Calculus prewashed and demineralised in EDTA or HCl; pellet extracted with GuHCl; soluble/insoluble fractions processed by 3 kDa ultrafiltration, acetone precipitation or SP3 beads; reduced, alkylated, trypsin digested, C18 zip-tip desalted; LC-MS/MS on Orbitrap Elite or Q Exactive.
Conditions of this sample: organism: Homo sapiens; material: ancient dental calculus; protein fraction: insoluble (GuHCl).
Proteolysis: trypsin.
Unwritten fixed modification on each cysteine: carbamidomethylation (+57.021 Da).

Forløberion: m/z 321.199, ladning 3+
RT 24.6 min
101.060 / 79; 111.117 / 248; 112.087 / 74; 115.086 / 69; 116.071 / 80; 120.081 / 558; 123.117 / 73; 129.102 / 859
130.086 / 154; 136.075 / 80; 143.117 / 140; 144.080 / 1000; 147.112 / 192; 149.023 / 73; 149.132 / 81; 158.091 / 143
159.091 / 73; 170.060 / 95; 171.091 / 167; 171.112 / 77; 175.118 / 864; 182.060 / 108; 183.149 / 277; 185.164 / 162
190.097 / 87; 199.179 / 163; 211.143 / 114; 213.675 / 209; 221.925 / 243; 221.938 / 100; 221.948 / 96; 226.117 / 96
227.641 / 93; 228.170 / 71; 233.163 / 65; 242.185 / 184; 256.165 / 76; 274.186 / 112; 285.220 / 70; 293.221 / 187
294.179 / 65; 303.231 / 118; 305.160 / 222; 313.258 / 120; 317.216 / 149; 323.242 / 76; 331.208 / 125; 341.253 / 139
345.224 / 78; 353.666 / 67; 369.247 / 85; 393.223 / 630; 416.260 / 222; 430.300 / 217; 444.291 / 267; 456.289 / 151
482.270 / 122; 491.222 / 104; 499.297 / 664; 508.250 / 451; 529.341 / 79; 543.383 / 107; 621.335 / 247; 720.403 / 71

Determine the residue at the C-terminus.
Arginine [R].

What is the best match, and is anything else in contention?
LKVIN(deam)AFR
Probability: 99%

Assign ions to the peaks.
175.118 y1+; 393.223 y3+; 508.250 y4+; 621.335 y5+; 720.403 y6+; 242.185 b2+; 341.253 b3+; 158.091 y1-NH3+; 305.160 y2-NH3+; 491.222 y4-NH3+; 323.242 b3-H2O+; 313.258 a3+; 112.087 R-NH3 immonium; 120.081 F immonium

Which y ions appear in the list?
y1, y3, y4, y5 and y6.

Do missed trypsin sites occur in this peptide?
1 missed: after K2.